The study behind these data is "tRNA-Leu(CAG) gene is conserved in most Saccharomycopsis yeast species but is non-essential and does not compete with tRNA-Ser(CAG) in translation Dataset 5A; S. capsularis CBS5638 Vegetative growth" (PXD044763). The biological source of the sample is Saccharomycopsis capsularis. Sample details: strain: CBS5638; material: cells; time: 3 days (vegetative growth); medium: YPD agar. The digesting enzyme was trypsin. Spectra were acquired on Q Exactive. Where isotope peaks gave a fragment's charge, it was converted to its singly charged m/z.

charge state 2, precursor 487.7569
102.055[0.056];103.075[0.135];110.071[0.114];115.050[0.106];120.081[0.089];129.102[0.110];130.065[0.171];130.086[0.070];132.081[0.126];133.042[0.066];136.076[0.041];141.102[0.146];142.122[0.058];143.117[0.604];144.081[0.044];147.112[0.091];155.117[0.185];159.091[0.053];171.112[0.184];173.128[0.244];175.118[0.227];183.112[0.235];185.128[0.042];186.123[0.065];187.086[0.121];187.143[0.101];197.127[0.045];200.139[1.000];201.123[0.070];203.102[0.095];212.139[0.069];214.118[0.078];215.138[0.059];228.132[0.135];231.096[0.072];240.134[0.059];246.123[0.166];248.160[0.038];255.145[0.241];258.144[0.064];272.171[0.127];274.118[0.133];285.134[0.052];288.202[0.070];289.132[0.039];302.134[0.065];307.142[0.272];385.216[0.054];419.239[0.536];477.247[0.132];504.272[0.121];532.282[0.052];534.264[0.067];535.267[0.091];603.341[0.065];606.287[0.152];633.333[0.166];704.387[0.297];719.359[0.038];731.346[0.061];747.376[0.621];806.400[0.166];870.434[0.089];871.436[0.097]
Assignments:
- y1 +R, 175.118
- y2 +P, 272.171
- y3 +F, 419.239
- y4 +D, 534.264
- y5 +V, 633.333
- y6 +N, 747.376
- b2 +NI, 228.132
- y2-17, 255.145
- a2, 200.139
- F immonium, 120.081
Suggested sequence: NINVDFPR
Confidence: very high
Modifications: none
Chemical formula: C43H67N13O13
Monoisotopic mass: 973.4981 Da
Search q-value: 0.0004